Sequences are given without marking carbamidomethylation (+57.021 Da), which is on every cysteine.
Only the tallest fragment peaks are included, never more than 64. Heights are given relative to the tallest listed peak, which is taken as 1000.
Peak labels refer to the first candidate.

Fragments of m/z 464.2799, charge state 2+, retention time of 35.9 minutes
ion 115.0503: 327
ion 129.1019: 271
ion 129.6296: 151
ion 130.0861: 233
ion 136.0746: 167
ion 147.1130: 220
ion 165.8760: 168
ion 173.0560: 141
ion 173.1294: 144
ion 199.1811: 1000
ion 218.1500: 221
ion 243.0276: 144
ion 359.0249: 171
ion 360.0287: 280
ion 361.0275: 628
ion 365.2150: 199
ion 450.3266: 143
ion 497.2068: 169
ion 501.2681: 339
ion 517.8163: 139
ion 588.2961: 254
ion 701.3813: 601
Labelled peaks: y1 (147.1130), y2 (218.1500), y5 (501.2681), y6 (588.2961), y7 (701.3813), y1-H2O (129.1019), y1-NH3 (130.0861), a2 (199.1811)
Peptide call: IILSPEGAK
Reliability: 0.99
Competing matches: none close
PTMs: none
Formula: C42H74N10O13
Theoretical neutral mass: 926.5437 Da
Explained intensity: 51%
Cleavages seen: 5 of 8
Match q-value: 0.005

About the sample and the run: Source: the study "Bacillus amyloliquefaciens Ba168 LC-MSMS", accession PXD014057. Source species: Bacillus amyloliquefaciens. Protease for the digest: trypsin. Data acquired on Q Exactive.